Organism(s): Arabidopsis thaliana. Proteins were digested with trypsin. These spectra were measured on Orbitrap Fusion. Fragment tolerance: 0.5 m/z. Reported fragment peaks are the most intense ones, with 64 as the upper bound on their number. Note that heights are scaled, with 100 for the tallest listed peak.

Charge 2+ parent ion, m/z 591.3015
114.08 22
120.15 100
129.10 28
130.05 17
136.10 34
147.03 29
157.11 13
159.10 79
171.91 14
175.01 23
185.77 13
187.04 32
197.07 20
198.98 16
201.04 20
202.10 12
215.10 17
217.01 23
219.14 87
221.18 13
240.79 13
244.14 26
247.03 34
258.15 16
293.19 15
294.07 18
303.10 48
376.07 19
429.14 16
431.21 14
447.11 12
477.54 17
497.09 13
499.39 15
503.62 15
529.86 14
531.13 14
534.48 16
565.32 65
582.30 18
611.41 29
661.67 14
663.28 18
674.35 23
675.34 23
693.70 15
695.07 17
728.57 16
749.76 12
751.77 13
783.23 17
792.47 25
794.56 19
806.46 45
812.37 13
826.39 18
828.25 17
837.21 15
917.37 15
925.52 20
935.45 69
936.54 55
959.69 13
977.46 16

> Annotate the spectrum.
175.01 (y1+), 303.10 (y2+), 565.32 (y4+), 806.46 (y6+), 935.45 (y7+), 247.03 (b2+), 376.07 (b3+), 157.11 (y1-H2O+), 917.37 (y7-H2O+), 219.14 (a2+), 582.30 (precursor-H2O++)

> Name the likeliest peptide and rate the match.
FVEIQFDQR
Estimated confidence: 99%
Other possibilities: none found